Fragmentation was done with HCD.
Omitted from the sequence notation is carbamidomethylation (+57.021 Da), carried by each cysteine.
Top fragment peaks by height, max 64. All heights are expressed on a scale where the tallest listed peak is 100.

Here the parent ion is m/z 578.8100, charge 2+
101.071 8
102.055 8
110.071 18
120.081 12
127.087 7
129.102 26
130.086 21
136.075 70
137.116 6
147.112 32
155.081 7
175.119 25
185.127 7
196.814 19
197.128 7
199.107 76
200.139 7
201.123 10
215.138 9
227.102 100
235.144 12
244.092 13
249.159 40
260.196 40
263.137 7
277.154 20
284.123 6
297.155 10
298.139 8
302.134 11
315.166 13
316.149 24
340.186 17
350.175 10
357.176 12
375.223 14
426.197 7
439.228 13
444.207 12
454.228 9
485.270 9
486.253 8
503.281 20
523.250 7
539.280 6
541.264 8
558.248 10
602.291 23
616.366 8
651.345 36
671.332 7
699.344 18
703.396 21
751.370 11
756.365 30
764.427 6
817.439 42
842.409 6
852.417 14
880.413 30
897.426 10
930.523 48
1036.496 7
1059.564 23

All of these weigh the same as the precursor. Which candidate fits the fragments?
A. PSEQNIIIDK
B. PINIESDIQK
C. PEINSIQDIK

Option C: PEINSIQDIK. Matched b and y fragment ions: 3 for A, 3 for B and 14 for C.

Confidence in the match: firm, 99%
Matched peaks:
- y1, 147.112
- y2, 260.196
- y3, 375.223
- y4, 503.281
- y5, 616.366
- y6, 703.396
- y7, 817.439
- y8, 930.523
- y9, 1059.564
- b2, 227.102
- b3, 340.186
- b4, 454.228
- b5, 541.264
- b8, 897.426
- y1-18, 129.102
- y1-17, 130.086
- y4-18, 485.270
- y4-17, 486.253
- b5-18, 523.250
- a2, 199.107
- int. SI, 201.123
- int. QD, 244.092
- int. INS-18, 297.155
- int. INS, 315.166
- int. EIN, 357.176
- int. EINS, 444.207
- immonium Q, 101.071
- immonium E, 102.055